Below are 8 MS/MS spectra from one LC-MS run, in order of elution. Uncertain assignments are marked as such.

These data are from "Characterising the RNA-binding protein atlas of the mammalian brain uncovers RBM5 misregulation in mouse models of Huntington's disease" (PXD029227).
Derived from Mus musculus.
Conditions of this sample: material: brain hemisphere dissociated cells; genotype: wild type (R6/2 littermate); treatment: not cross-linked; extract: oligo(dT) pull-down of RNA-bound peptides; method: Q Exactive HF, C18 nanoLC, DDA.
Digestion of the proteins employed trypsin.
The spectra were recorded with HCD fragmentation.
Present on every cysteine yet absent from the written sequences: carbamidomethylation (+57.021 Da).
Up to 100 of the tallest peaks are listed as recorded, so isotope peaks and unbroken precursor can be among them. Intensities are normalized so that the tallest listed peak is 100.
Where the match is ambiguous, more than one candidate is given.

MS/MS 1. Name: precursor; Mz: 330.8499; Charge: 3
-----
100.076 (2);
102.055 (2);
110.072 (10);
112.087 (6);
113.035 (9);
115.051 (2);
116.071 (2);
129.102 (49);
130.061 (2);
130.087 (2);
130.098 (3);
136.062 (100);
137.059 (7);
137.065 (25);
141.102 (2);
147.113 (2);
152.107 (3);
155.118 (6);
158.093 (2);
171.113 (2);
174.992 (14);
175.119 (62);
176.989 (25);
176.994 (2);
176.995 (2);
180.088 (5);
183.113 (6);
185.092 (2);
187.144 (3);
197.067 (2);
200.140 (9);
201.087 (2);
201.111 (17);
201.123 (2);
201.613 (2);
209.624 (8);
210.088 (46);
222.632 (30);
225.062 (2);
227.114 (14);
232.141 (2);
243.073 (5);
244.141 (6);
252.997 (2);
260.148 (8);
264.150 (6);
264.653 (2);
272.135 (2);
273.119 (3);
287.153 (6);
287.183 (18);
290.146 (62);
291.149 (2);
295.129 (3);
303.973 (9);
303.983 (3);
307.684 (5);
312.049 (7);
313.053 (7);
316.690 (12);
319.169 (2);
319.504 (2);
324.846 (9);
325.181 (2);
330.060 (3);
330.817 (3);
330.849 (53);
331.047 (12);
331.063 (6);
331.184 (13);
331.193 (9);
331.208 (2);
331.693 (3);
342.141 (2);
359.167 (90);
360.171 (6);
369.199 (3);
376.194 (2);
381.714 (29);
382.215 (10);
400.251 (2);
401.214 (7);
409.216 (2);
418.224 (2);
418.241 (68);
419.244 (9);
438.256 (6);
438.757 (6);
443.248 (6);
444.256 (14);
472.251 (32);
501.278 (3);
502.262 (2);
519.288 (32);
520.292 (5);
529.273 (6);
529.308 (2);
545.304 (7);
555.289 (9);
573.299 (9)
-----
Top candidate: SRN[Deamidated]LTKDR
Est. probability: 0.99
Ions assigned:
112.087: imm. R-NH3
158.093: y1-NH3
175.119: y1
180.088: b3^2
201.111: y3-NH3^2
201.613: y3-NH3^2 M+1
209.624: y3^2
227.114: b2-NH3
244.141: b2
260.148: y4^2
272.135: y2-H2O
273.119: y2-NH3
287.153: b5^2
290.146: y2
291.149: y2 M+1
307.684: y5-H2O^2
316.690: y5^2
324.846: precursor-H2O^3
325.181: precursor-H2O^3 M+1
330.849: precursor^3
331.184: precursor^3 M+1
342.141: b3-NH3
359.167: b3
360.171: b3 M+1
401.214: y3-NH3
418.241: y3
419.244: y3 M+1
443.248: y7-H2O^2
444.256: a4
472.251: b4
501.278: y4-H2O
502.262: y4-NH3
519.288: y4
520.292: y4 M+1
545.304: a5
555.289: b5-H2O
573.299: b5

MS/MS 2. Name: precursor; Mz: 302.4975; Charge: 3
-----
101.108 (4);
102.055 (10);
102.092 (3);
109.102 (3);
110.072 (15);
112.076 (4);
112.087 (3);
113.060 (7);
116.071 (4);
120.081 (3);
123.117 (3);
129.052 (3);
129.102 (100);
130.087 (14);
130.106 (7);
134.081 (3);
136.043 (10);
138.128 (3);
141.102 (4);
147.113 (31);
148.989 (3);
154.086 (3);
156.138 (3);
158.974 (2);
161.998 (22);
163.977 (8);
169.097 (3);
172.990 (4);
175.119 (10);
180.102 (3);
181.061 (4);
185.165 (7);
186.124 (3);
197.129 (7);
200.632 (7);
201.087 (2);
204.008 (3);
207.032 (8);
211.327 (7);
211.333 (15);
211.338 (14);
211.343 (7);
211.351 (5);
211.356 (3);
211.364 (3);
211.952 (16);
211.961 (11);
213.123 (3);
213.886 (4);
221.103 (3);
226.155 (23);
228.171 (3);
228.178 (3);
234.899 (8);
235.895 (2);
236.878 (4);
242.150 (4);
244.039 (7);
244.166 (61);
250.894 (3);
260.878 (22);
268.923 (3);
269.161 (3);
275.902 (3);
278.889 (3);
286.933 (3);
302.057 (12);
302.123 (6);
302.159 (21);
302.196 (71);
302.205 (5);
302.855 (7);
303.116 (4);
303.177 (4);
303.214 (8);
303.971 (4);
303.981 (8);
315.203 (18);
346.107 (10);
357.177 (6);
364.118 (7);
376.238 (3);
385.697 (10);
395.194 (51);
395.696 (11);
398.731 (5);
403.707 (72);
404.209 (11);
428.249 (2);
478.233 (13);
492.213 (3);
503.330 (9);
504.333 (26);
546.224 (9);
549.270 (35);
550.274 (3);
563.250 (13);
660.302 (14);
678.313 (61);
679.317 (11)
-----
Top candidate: VKEAM[Dioxidation]APK
Est. probability: 0.90
Ions assigned:
101.108: imm. K
102.055: imm. E
129.102: y1-H2O
130.087: y1-NH3
130.106: y1-H2O M+1
147.113: y1
226.155: y2-H2O
228.171: b2
244.166: y2
315.203: y3
346.107: int(EAM[Dioxidation]-H2O)
364.118: int(EAM[Dioxidation])
395.194: y7-NH3^2
395.696: y7-NH3^2 M+1
403.707: y7^2
404.209: y7^2 M+1
428.249: b4
478.233: y4
492.213: int(KEAM[Dioxidation])
549.270: y5
550.274: y5 M+1
660.302: y6-H2O
678.313: y6
679.317: y6 M+1

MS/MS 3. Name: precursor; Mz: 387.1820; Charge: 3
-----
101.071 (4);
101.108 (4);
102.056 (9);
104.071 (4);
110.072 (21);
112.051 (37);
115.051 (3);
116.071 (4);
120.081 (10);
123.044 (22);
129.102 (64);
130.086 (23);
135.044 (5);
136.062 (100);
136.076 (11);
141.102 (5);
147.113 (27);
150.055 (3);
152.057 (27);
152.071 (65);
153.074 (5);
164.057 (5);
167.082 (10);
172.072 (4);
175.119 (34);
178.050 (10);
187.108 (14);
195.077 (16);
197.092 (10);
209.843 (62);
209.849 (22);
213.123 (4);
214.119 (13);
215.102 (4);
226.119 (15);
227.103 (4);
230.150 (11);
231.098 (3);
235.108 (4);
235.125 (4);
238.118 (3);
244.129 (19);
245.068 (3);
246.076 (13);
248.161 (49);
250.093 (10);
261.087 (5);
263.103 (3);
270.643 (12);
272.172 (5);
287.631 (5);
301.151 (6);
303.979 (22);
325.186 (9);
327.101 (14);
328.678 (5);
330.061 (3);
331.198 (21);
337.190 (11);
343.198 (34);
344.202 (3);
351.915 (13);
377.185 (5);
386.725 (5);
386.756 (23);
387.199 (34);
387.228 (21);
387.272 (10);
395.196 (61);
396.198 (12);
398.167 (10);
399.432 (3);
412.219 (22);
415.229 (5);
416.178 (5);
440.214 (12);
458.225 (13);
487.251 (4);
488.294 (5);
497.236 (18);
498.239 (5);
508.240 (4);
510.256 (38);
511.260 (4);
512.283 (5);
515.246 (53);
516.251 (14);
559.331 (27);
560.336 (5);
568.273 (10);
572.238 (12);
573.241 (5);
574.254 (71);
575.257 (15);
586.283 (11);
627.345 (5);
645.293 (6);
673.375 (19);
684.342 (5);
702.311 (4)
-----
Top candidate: KDVDGAYM[Dioxidation]TK
Est. probability: 0.90
Ions assigned:
101.108: a1
116.071: y2-NH3^2
129.102: y1-H2O
130.086: y1-NH3
136.076: imm. Y
147.113: y1
197.092: y3-H2O^2
226.119: b2-H2O
227.103: b2-NH3
230.150: y2-H2O
244.129: b2
248.161: y2
287.631: y4^2
325.186: b3-H2O
343.198: b3
344.202: b3 M+1
440.214: b4-H2O
458.225: b4
487.251: a5
497.236: b5-H2O
498.239: b5-H2O M+1
515.246: b5
516.251: b5 M+1
568.273: b6-H2O
574.254: y4
575.257: y4 M+1
586.283: b6
645.293: y5
702.311: y6

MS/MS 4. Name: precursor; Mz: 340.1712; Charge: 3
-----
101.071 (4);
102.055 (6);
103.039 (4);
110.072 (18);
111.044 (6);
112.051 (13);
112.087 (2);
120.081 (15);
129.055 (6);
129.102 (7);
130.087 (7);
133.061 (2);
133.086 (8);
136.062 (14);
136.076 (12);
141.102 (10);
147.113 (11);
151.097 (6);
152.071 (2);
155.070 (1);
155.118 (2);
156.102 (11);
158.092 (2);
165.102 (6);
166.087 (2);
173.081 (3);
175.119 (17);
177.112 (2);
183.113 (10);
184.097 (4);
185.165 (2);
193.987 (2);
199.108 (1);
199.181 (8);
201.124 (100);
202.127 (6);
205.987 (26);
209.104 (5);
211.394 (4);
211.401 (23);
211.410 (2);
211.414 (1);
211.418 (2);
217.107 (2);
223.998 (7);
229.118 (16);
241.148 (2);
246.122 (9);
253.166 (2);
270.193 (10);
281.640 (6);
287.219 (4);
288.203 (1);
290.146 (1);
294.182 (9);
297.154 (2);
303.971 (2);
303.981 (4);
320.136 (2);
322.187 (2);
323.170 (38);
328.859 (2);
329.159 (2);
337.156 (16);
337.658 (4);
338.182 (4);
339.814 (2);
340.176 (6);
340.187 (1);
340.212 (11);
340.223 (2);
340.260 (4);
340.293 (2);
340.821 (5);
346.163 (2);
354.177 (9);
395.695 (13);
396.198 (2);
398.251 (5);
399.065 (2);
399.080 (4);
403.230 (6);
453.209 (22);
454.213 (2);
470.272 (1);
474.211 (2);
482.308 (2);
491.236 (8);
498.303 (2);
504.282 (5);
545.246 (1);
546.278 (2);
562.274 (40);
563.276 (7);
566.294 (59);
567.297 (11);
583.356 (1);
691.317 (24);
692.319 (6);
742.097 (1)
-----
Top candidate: DIVEAH[Oxidation]YR
Est. probability: 0.60
Ions assigned:
102.055: imm. E
110.072: imm. H
112.087: imm. R-NH3
136.076: imm. Y
158.092: y1-NH3
175.119: y1
201.124: a2
202.127: a2 M+1
229.118: b2
246.122: y3^2
281.640: y4^2
337.156: y5-H2O^2
337.658: y5-H2O^2 M+1
338.182: y2
346.163: y5^2
395.695: y6^2
396.198: y6^2 M+1
453.209: int(VEAH[Oxidation])
454.213: int(VEAH[Oxidation]) M+1
474.211: y3-NH3
491.236: y3
545.246: y4-NH3
562.274: y4
563.276: y4 M+1
691.317: y5
692.319: y5 M+1

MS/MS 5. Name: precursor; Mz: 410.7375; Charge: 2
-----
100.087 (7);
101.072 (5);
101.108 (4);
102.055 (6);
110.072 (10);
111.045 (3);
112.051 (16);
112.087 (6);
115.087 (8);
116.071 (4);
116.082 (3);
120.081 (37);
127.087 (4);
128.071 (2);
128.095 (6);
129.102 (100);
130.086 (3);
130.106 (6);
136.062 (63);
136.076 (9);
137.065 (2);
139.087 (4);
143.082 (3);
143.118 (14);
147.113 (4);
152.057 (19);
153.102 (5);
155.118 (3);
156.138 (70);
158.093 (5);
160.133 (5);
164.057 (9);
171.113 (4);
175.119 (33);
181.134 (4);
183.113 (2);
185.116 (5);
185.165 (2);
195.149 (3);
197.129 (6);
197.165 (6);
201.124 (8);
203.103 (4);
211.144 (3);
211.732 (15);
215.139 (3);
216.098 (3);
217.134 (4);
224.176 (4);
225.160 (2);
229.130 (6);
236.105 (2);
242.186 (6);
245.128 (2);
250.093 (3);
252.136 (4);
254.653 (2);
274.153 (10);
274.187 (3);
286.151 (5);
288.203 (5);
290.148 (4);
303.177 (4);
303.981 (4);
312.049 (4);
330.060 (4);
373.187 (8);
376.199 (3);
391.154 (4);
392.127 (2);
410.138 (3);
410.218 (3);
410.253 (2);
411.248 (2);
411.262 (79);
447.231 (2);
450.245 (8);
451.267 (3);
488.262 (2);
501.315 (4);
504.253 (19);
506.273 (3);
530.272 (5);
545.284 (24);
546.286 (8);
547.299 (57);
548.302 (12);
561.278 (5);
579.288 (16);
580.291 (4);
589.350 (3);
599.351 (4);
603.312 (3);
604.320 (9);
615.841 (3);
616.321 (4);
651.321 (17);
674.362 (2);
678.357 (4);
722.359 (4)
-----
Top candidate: KIAAM[Dioxidation]VR
Est. probability: 0.75
Ions assigned:
101.108: a1
112.087: imm. R-NH3
158.093: y1-NH3
175.119: y1
224.176: b2-H2O
225.160: b2-NH3
242.186: b2
274.153: b5^2
274.187: y2
290.148: y5^2
530.272: b5-NH3
547.299: b5
548.302: b5 M+1
579.288: y5
580.291: y5 M+1

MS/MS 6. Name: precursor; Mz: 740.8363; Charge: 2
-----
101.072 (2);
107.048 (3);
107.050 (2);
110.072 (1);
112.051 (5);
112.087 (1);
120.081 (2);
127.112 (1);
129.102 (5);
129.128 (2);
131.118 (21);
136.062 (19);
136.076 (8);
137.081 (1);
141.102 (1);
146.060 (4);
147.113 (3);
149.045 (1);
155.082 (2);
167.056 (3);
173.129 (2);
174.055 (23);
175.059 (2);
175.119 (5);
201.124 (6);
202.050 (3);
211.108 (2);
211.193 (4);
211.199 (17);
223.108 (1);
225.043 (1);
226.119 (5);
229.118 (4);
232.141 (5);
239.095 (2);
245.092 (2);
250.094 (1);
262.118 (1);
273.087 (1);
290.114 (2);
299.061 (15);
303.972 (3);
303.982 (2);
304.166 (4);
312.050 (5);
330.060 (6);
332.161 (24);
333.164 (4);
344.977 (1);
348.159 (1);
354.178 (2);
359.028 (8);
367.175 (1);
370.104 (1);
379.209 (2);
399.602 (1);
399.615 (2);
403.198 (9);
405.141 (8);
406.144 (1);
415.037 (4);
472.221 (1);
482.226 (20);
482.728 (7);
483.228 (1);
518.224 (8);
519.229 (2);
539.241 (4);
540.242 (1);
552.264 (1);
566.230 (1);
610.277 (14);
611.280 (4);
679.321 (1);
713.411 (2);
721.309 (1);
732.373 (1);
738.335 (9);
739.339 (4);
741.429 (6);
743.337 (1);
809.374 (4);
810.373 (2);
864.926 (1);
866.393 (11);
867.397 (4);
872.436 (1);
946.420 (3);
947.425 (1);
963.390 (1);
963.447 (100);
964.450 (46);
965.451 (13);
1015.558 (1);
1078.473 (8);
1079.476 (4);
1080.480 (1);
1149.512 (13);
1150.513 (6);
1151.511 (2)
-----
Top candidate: LW[Dioxidation]ADPGAQACFGR
Est. probability: 0.90
Ions assigned:
101.072: imm. Q
112.087: imm. R-NH3
120.081: imm. F
155.082: int(PG)
175.119: y1
226.119: int(PGA)
232.141: y2
262.118: int(W[Dioxidation]A-CO)
290.114: int(W[Dioxidation]A)
304.166: a2
332.161: b2
333.164: b2 M+1
354.178: int(PGAQ)
379.209: y3
403.198: b3
405.141: int(W[Dioxidation]AD)
406.144: int(W[Dioxidation]AD) M+1
482.226: y9^2
482.728: y9^2 M+1
483.228: y9^2 M+2
518.224: b4
519.229: b4 M+1
539.241: y4
540.242: y4 M+1
610.277: y5
611.280: y5 M+1
721.309: y6-NH3
738.335: y6
739.339: y6 M+1
743.337: b7
809.374: y7
810.373: y7 M+1
866.393: y8
867.397: y8 M+1
946.420: y9-NH3
947.425: y9-NH3 M+1
963.447: y9
964.450: y9 M+1
965.451: y9 M+2
1078.473: y10
1079.476: y10 M+1
1080.480: y10 M+2
1149.512: y11
1150.513: y11 M+1
1151.511: y11 M+2

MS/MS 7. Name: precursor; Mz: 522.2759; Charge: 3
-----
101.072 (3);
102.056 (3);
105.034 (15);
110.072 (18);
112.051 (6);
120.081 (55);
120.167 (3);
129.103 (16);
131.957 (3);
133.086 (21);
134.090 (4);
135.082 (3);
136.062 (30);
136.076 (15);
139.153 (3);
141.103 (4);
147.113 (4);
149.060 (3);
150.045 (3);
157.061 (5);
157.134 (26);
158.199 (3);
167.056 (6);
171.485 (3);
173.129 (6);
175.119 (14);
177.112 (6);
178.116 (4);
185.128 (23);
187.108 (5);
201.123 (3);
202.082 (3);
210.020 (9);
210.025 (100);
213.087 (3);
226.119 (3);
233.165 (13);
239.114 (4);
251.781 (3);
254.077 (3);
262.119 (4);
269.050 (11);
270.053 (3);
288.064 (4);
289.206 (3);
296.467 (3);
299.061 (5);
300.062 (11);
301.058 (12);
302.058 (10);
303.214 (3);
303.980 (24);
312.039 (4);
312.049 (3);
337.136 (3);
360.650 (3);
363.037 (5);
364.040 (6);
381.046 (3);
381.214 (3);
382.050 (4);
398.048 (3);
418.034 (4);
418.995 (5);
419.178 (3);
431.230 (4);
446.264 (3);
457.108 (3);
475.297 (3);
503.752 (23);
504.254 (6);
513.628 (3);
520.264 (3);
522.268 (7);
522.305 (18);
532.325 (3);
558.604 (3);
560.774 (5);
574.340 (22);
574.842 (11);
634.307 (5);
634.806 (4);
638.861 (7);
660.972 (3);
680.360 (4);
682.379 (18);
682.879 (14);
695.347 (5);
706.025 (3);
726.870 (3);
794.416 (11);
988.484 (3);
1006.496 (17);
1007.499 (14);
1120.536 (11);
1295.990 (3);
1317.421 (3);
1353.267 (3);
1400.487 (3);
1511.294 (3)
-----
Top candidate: LALFNPDVSW[Trp->Kynurenin]DRK
Est. probability: 0.85
Ions assigned:
120.081: imm. F
129.103: y1-H2O
147.113: y1
157.134: a2
185.128: b2
303.214: y2
503.752: y8^2
504.254: y8^2 M+1
560.774: y9^2
634.307: y10^2
634.806: y10^2 M+1
695.347: y5
794.416: y6
988.484: y8-H2O
1006.496: y8
1007.499: y8 M+1
1120.536: y9

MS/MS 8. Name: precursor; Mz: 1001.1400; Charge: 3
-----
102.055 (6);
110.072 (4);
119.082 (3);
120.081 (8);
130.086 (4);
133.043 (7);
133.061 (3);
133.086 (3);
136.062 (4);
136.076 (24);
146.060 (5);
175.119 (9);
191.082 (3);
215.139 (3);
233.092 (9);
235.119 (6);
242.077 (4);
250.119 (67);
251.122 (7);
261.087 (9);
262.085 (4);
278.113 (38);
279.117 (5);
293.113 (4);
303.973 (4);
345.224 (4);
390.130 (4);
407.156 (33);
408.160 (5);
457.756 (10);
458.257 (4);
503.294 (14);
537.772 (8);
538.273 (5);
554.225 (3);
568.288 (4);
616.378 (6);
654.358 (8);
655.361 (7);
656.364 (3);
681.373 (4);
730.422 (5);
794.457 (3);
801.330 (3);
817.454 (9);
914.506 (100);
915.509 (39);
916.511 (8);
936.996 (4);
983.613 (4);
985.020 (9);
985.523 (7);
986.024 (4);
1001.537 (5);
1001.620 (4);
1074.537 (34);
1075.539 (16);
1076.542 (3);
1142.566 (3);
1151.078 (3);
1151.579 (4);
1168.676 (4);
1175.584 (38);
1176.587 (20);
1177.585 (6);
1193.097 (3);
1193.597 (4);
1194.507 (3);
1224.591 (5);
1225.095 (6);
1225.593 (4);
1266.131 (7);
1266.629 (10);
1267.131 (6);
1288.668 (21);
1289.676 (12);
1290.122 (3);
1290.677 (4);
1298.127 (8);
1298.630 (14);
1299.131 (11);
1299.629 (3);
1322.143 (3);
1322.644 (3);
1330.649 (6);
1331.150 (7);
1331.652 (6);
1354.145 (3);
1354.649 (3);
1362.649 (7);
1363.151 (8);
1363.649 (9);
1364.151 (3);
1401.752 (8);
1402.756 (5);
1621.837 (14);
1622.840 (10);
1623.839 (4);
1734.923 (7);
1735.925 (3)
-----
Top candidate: NYEFM[Oxidation]W[Dioxidation]NPHLGYILTCPSNLGTGLR
Est. probability: 0.90
Ions assigned:
102.055: imm. E
110.072: imm. H
120.081: imm. F
133.043: imm. C(cam)
136.076: imm. Y
175.119: y1
215.139: int(LT)
235.119: int(PH)
250.119: a2
251.122: a2 M+1
261.087: b2-NH3
262.085: int(TC)
278.113: b2
279.117: b2 M+1
293.113: int(YE)
345.224: y3
390.130: b3-NH3
407.156: b3
408.160: b3 M+1
457.756: y9^2
458.257: y9^2 M+1
503.294: y5
537.772: y10^2
538.273: y10^2 M+1
554.225: b4
568.288: int(PHLGY)
616.378: y6
681.373: int(PHLGYI)
730.422: y7
817.454: y8
914.506: y9
915.509: y9 M+1
916.511: y9 M+2
985.020: y18^2
985.523: y18^2 M+1
986.024: y18^2 M+2
1074.537: y10
1075.539: y10 M+1
1076.542: y10 M+2
1142.566: y20-NH3^2
1151.078: y20^2
1151.579: y20^2 M+1
1175.584: y11
1176.587: y11 M+1
1177.585: y11 M+2
1224.591: y21^2
1225.095: y21^2 M+1
1225.593: y21^2 M+2
1266.131: y22-CH4SO^2
1266.629: y22-CH4SO^2 M+1
1267.131: y22-CH4SO^2 M+2
1288.668: y12
1289.676: y12 M+1
1290.677: y12 M+2
1298.127: y22^2
1298.630: y22^2 M+1
1299.131: y22^2 M+2
1299.629: y22^2 M+3
1330.649: y23-CH4SO^2
1331.150: y23-CH4SO^2 M+1
1331.652: y23-CH4SO^2 M+2
1362.649: y23^2
1363.151: y23^2 M+1
1363.649: y23^2 M+2
1364.151: y23^2 M+3
1401.752: y13
1402.756: y13 M+1
1621.837: y15
1622.840: y15 M+1
1623.839: y15 M+2
1734.923: y16
1735.925: y16 M+1